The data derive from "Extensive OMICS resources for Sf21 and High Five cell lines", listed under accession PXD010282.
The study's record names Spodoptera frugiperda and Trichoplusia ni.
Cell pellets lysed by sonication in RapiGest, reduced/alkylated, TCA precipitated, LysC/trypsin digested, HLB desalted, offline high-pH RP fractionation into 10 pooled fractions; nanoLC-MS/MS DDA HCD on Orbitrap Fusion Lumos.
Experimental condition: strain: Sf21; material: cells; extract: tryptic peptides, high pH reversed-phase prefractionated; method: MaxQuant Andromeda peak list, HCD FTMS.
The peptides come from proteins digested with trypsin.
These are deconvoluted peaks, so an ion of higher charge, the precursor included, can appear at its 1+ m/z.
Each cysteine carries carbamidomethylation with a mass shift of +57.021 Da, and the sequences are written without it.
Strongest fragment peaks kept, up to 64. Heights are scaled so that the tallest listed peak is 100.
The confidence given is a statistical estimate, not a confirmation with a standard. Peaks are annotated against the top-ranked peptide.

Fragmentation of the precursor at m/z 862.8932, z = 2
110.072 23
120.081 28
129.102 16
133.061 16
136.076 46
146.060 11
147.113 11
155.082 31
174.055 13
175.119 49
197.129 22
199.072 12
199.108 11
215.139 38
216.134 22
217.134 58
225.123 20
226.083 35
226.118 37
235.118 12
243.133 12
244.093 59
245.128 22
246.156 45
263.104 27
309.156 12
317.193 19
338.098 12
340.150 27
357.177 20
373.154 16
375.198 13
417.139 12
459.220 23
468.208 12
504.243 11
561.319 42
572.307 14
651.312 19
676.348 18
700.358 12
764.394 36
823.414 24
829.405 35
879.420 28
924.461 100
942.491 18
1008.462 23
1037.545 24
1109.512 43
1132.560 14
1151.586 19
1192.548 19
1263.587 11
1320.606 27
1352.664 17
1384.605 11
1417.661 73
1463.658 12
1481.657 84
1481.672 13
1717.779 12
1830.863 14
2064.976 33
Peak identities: {"y1 +R": 175.119, "y2 +A": 246.156, "y3 +A": 317.193, "y5 +ML": 561.319, "y6 +D": 676.348, "y7 +F": 823.414, "y8 +T": 924.461, "y9 +I": 1037.545, "y10 +N": 1151.586, "y12 +SN": 1352.664, "b2 +EN": 244.093, "b2-H2O": 226.083, "F immonium": 120.081}
Top hit: ENESNNITFDMLAAR - 90%
Mods: none
Chemical formula: C71H113N21O27S
Calculated mass: 1723.7835 Da
Bond coverage: 11 of 14
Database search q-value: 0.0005
From protein: Enhancer of yellow 2 transcription factor (LOC118278830, A0A2H1WSA5)
Location: 48-62
Neutral mass: 1723.772 Da